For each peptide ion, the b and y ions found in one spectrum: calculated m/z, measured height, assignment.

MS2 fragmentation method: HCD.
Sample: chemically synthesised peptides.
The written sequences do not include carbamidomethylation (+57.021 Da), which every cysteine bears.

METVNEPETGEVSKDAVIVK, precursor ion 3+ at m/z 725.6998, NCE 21
147.11 Th, 308 = y1;
261.09 Th, 5166 = b2;
362.14 Th, 2307 = b3;
461.21 Th, 812 = b4;
575.25 Th, 414 = b5;
623.36 Th, 245 = y12 2+;
704.29 Th, 668 = b6;
736.40 Th, 7832 = y14 2+;
800.93 Th, 2067 = y15 2+;
857.95 Th, 8413 = y16 2+;
907.48 Th, 2627 = y17 2+;
958.00 Th, 10000 = y18 2+;
1022.53 Th, 1680 = y19 2+

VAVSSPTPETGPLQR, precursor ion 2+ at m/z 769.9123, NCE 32
171.11 Th, 4519 = b2;
175.12 Th, 807 = y1;
270.18 Th, 1482 = b3;
303.18 Th, 296 = y2;
357.21 Th, 359 = b4;
444.25 Th, 450 = b5;
449.24 Th, 2588 = y8 2+;
499.77 Th, 347 = y9 2+;
513.31 Th, 690 = y4;
548.29 Th, 992 = y10 2+;
570.34 Th, 740 = y5;
591.81 Th, 569 = y11 2+;
671.38 Th, 1316 = y6;
800.43 Th, 378 = y7;
897.48 Th, 6855 = y8;
998.53 Th, 1132 = y9;
1095.58 Th, 10000 = y10;
1182.61 Th, 2159 = y11;
1269.64 Th, 3491 = y12;
1368.71 Th, 478 = y13

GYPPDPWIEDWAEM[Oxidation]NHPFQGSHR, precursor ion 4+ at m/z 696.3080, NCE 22
175.12 Th, 914 = y1;
221.09 Th, 2468 = b2;
318.14 Th, 519 = b3;
414.71 Th, 570 = y7 2+;
452.54 Th, 733 = y11 3+;
456.23 Th, 696 = y4;
476.21 Th, 1453 = y12 3+;
483.24 Th, 415 = y8 2+;
538.24 Th, 1406 = y13 3+;
540.26 Th, 617 = y9 2+;
576.58 Th, 1041 = y14 3+;
584.29 Th, 515 = y5;
613.78 Th, 2466 = y10 2+;
619.60 Th, 702 = y15 3+;
678.30 Th, 7144 = y11 2+;
713.82 Th, 10000 = y12 2+;
751.67 Th, 1312 = y18 3+;
806.86 Th, 4282 = y13 2+;
813.36 Th, 1881 = b7;
822.36 Th, 1771 = y20 3+;
828.41 Th, 1283 = y7;
854.71 Th, 9536 = y21 3+;
864.37 Th, 6050 = y14 2+;
926.44 Th, 1100 = b8;
928.89 Th, 4148 = y15 2+;
985.43 Th, 1069 = y16 2+

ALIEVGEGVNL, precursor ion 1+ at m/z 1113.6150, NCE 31
185.13 Th, 3892 = b2;
246.14 Th, 4958 = y2;
298.21 Th, 6313 = b3;
427.26 Th, 10000 = b4;
526.32 Th, 4683 = b5;
583.34 Th, 4104 = b6;
687.37 Th, 3047 = y7;
769.41 Th, 5874 = b8

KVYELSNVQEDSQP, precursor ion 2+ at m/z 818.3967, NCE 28
116.07 Th, 10000 = y1;
228.17 Th, 835 = b2;
244.13 Th, 876 = y2;
331.16 Th, 378 = y3;
391.23 Th, 1849 = b3;
417.72 Th, 98 = b7 2+;
446.19 Th, 144 = y4;
467.26 Th, 1226 = b8 2+;
520.28 Th, 2253 = b4;
531.28 Th, 971 = b9 2+;
575.23 Th, 314 = y5;
595.81 Th, 1841 = b10 2+;
633.36 Th, 6055 = b5;
653.32 Th, 2778 = b11 2+;
696.84 Th, 2896 = b12 2+;
703.29 Th, 707 = y6;
720.39 Th, 1942 = b6;
760.86 Th, 884 = b13 2+;
834.44 Th, 2388 = b7;
933.50 Th, 6831 = b8;
1003.43 Th, 135 = y9;
1061.56 Th, 4087 = b9;
1190.61 Th, 2489 = b10;
1305.63 Th, 1954 = b11;
1392.66 Th, 1622 = b12;
1520.72 Th, 2969 = b13

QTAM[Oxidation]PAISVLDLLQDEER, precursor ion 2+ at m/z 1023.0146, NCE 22
175.12 Th, 592 = y1;
230.11 Th, 773 = b2;
301.15 Th, 665 = b3;
304.16 Th, 528 = y2;
433.20 Th, 789 = y3;
448.19 Th, 5508 = b4;
548.23 Th, 1715 = y4;
616.28 Th, 930 = b6;
676.29 Th, 2891 = y5;
729.36 Th, 3608 = b7;
789.37 Th, 2411 = y6;
799.43 Th, 3943 = y14 2+;
816.39 Th, 523 = b8;
872.94 Th, 2205 = y15 2+;
902.46 Th, 1666 = y7;
908.46 Th, 1886 = y16 2+;
915.46 Th, 1013 = b9;
958.99 Th, 391 = y17 2+;
1017.48 Th, 3296 = y8;
1028.54 Th, 933 = b10;
1130.57 Th, 3706 = y9;
1143.57 Th, 622 = b11;
1229.64 Th, 1655 = y10;
1256.66 Th, 578 = b12;
1316.67 Th, 10000 = y11;
1369.74 Th, 501 = b13;
1429.75 Th, 1765 = y12;
1497.80 Th, 289 = b14;
1500.79 Th, 357 = y13;
1597.84 Th, 7388 = y14;
1612.83 Th, 185 = b15;
1741.87 Th, 122 = b16;
1744.88 Th, 641 = y15;
1815.92 Th, 224 = y16;
1870.91 Th, 122 = b17

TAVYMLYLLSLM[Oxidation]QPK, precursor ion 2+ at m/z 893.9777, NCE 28
173.09 Th, 2776 = b2;
244.17 Th, 4280 = y2;
272.16 Th, 5430 = b3;
435.22 Th, 3345 = b4;
519.26 Th, 3726 = y4;
632.34 Th, 3862 = y5;
679.35 Th, 3635 = b6;
719.38 Th, 10000 = y6;
832.46 Th, 6411 = y7;
945.54 Th, 6353 = y8;
955.50 Th, 2065 = b8;
1108.61 Th, 8018 = y9;
1221.69 Th, 3892 = y10;
1352.73 Th, 3472 = y11

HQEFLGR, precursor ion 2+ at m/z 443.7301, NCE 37
175.12 Th, 10000 = y1;
232.14 Th, 1877 = y2;
266.12 Th, 2900 = b2;
345.22 Th, 1482 = y3;
492.29 Th, 3679 = y4;
621.34 Th, 5762 = y5;
749.39 Th, 7632 = y6

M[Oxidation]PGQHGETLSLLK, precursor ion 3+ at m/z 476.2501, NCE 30
147.11 Th, 8926 = y1;
187.14 Th, 1068 = y3 2+;
245.10 Th, 724 = b2;
260.20 Th, 4116 = y2;
284.12 Th, 960 = b5 2+;
312.63 Th, 436 = b6 2+;
373.28 Th, 1196 = y3;
377.15 Th, 778 = b7 2+;
427.68 Th, 538 = b8 2+;
460.31 Th, 6147 = y4;
499.29 Th, 2900 = y9 2+;
527.73 Th, 622 = b10 2+;
563.32 Th, 787 = y10 2+;
591.83 Th, 4456 = y11 2+;
640.35 Th, 10000 = y12 2+;
674.44 Th, 2554 = y6;
803.49 Th, 959 = y7;
860.51 Th, 3103 = y8;
997.57 Th, 681 = y9

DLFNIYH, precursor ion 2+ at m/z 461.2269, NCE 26
156.08 Th, 3408 = y1;
229.12 Th, 4214 = b2;
319.14 Th, 4802 = y2;
347.17 Th, 1237 = y5 2+;
376.19 Th, 284 = b3;
403.71 Th, 166 = y6 2+;
432.22 Th, 1561 = y3;
490.23 Th, 155 = b4;
546.27 Th, 4336 = y4;
603.31 Th, 130 = b5;
693.34 Th, 10000 = y5;
806.42 Th, 47 = y6

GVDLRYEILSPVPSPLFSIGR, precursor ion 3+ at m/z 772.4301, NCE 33
157.10 Th, 1556 = b2;
175.12 Th, 178 = y1;
232.14 Th, 236 = y2;
272.12 Th, 161 = b3;
345.22 Th, 175 = y3;
346.71 Th, 35 = y6 2+;
385.21 Th, 60 = b4;
395.23 Th, 4458 = y7 2+;
417.21 Th, 161 = b7 2+;
432.26 Th, 772 = y4;
438.75 Th, 560 = y8 2+;
473.75 Th, 303 = b8 2+;
487.28 Th, 2974 = y9 2+;
530.30 Th, 156 = b9 2+;
536.81 Th, 129 = y10 2+;
541.31 Th, 284 = b5;
573.81 Th, 457 = b10 2+;
579.32 Th, 1714 = y5;
585.34 Th, 104 = y11 2+;
622.34 Th, 790 = b11 2+;
628.85 Th, 140 = y12 2+;
671.87 Th, 120 = b12 2+;
692.41 Th, 561 = y6;
704.37 Th, 84 = b6;
720.40 Th, 23 = b13 2+;
789.46 Th, 3154 = y7;
833.42 Th, 1235 = b7;
876.49 Th, 1016 = y8;
946.50 Th, 1611 = b8;
966.04 Th, 23 = y17 2+;
973.55 Th, 10000 = y9;
1042.57 Th, 28 = b19 2+;
1059.58 Th, 1192 = b9;
1072.61 Th, 477 = y10;
1080.10 Th, 44 = y19 2+;
1146.62 Th, 2180 = b10;
1169.67 Th, 1450 = y11;
1243.67 Th, 90 = b11;
1256.70 Th, 397 = y12;
1342.74 Th, 1429 = b12;
1369.78 Th, 22 = y13;
1526.82 Th, 35 = b14

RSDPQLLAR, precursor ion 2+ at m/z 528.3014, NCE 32
175.12 Th, 1615 = y1;
244.14 Th, 204 = b2;
246.16 Th, 153 = y2;
292.64 Th, 145 = b5 2+;
349.19 Th, 308 = b6 2+;
349.22 Th, 47 = y6 2+;
359.17 Th, 10000 = b3;
405.73 Th, 155 = b7 2+;
441.25 Th, 38 = b8 2+;
456.22 Th, 23 = b4;
472.32 Th, 93 = y4;
584.28 Th, 566 = b5;
600.38 Th, 66 = y5;
697.44 Th, 8579 = y6;
810.45 Th, 458 = b7;
812.46 Th, 266 = y7;
881.48 Th, 601 = b8;
899.49 Th, 533 = y8